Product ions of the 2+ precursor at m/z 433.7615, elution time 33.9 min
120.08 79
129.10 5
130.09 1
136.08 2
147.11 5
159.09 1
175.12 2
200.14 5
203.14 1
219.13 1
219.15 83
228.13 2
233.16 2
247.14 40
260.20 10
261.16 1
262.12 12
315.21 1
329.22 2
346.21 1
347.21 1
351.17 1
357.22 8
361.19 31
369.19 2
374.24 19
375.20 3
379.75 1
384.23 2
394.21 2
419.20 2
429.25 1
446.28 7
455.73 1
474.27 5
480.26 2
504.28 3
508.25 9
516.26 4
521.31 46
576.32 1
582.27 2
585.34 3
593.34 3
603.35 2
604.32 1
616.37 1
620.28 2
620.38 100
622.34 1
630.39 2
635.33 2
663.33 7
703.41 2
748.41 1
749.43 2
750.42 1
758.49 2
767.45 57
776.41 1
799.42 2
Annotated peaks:
y1 +K 147.11
y2 +I 260.20
y3 +N 374.24
y4 +F 521.31
y4(2+) 261.16
y5 +V 620.38
y6 +F 767.45
y6(2+) 384.23
b2 +VF 247.14
b3 +V 346.21
y1-H2O 129.10
y1-NH3 130.09
y3-NH3 357.22
y4-NH3 504.28
y5-NH3 603.35
y6-NH3 750.42
a2 219.15
internal-NI-CO 200.14
internal-NI 228.13
internal-FN 262.12
internal-VFN 361.19
internal-FVF 394.21
internal-VFNI 474.27
internal-FVFN 508.25
immonium F 120.08
Best match: VFVFNIK
Probability correct: 99%
Elemental formula: C44H67N9O9
Backbone bonds with an ion: 6 of 6
Source protein: Major royal jelly protein (Celly_0376, F0RI85)
Observed mass: 865.508 Da
Residues whose order the peaks leave open: none

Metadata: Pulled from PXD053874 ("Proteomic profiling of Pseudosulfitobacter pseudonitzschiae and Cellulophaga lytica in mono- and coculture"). Species listed for the study: Cellulophaga lytica and Pseudosulfitobacter pseudonitzschiae. For digestion, trypsin was used. Acquired on Orbitrap Exploris 480 with HCD.